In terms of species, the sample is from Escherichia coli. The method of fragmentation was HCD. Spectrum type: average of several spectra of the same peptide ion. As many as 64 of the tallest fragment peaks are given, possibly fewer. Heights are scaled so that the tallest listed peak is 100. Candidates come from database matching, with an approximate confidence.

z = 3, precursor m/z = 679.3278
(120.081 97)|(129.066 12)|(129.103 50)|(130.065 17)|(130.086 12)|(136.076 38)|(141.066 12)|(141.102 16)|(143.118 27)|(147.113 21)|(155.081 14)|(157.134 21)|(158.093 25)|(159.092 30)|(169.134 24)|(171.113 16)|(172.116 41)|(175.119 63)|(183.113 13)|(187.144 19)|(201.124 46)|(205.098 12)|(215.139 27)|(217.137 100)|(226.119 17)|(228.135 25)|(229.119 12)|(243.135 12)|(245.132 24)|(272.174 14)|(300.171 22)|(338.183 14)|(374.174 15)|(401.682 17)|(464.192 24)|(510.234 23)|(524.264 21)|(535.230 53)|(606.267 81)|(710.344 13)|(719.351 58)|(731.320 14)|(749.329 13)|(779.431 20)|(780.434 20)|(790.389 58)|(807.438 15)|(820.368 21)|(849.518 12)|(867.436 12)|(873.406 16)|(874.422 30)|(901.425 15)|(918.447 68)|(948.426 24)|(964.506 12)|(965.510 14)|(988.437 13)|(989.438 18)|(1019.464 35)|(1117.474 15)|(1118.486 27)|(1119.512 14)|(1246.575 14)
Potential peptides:
- LPSC[Carbamidomethyl]GFSAQAVQALAACGER	secure
Modifications: carbamidomethylation on C4
Chemical formula: C85H138N26O28S2
Theoretical neutral mass: 2034.9615 Da
Bonds covered: 11 of 19
Source protein: Glutaredoxin 4 (grxD, P0AC69)
Organism: Escherichia coli
Order taken from the database: L1-S7, C17-E19
Annotation:
y1	175.119
y4	464.192
y5	535.230
y6	606.267
y7	719.351
y8	790.389
y9	918.447
b7	749.329
b8	820.368
b9	948.426
b10	1019.464
y1-NH3	158.093
y9-NH3	901.425
b7-H2O	731.320
internal-AV-CO	143.118
internal-AV	171.113
internal-GF	205.098
internal-VQ	228.135
imm F	120.081